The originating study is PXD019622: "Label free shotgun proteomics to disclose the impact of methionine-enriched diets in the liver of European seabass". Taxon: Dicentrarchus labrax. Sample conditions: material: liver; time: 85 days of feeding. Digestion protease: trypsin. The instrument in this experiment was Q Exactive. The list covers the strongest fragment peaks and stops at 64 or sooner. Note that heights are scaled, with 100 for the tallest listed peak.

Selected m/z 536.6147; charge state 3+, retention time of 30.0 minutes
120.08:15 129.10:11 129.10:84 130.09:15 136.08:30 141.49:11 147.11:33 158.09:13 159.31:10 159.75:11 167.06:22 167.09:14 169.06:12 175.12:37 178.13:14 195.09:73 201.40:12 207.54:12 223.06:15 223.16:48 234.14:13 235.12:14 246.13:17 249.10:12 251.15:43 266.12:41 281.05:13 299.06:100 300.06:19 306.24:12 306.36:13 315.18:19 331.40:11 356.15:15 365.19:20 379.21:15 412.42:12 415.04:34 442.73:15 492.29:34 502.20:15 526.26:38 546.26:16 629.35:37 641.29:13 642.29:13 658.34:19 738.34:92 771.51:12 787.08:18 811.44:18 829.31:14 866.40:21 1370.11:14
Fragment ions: imm(Y) (136.08), y1-NH3+ (158.09), y1+ (175.12), a2+ (223.16), b2+ (251.15), b5++ (315.18), int. IQH (379.21), b4+ (492.29), y4+ (526.26), b5+ (629.35), y5+ (641.29), y6+ (738.34), y7+ (866.40)
Hits:
- HIIQHLQPDTSYR	0.99
Chemical formula: C71H110N22O21 | Monoisotopic mass: 1606.8216 Da | Precursor mass error: +0.4 ppm | Matched intensity: 34% | Cleavages seen: 8 of 12 | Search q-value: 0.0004 | Order not shown by the fragments: H1-I2, I3-Q4, T10-Y12